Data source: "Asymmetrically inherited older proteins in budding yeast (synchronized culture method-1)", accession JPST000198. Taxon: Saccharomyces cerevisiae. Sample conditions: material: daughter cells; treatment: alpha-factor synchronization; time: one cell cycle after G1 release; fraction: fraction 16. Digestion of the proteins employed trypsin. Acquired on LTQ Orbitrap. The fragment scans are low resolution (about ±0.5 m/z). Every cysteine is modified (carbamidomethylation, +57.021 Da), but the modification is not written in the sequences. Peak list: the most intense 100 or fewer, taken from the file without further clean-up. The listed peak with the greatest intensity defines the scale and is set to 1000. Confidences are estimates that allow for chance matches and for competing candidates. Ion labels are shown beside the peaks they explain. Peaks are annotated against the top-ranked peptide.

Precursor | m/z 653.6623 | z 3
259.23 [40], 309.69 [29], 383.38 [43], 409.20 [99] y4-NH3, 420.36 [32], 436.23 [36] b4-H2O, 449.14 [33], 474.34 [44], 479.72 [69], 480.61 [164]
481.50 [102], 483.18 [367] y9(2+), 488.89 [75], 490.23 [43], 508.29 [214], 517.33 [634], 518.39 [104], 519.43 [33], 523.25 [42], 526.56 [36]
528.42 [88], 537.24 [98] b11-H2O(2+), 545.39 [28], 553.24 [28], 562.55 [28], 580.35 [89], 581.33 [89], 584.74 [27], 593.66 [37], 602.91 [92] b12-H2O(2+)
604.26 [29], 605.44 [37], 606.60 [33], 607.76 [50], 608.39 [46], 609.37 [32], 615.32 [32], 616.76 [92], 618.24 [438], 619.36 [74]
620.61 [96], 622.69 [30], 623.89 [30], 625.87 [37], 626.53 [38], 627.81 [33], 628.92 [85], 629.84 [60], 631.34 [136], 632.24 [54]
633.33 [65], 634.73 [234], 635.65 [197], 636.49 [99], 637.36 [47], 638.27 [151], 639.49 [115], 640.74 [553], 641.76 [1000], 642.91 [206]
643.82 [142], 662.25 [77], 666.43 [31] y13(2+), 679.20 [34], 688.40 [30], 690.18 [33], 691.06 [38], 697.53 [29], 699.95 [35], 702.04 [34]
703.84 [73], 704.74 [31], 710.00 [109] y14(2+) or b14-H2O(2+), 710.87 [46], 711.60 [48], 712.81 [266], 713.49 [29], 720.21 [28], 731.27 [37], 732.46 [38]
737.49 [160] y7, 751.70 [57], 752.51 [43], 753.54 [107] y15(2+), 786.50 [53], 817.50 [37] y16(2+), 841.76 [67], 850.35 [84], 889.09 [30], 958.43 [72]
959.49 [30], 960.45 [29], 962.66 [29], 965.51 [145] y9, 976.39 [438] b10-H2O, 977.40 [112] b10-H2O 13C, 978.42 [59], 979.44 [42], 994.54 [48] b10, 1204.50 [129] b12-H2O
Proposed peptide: EPVQSSAHASPMLTPSGTR[+6.0201]
Estimated probability: 98%
Chemical formula: C75[13C]6H133N25O29S | Theoretical neutral mass: 1957.9623 Da | Precursor error: +1.4 ppm | Matched intensity: 20% | Bonds covered: 5 of 18 | Measured neutral mass: 1957.965 Da | Order taken from the database: E1-V3, A7-S10, P11-M12, L13-R19